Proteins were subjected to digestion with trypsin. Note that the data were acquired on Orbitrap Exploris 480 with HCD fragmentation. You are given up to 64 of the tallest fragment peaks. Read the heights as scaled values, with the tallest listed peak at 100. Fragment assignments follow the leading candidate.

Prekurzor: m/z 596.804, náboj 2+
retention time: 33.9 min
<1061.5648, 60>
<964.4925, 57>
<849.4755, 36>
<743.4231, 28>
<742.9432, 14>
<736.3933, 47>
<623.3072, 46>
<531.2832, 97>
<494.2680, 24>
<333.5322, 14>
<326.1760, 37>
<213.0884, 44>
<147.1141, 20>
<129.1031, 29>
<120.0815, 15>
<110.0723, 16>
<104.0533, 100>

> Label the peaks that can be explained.
147.11 [y1], 494.27 [y4], 623.31 [y5], 736.39 [y6], 849.48 [y7], 964.49 [y8], 1061.56 [y9], 531.28 [y9^2], 129.10 [y1-H2O], 213.09 [int PD], 326.18 [int PDL], 104.05 [imm(M)], 120.08 [imm(F)]

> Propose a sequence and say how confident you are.
1. MPDLIEFAEK (99%)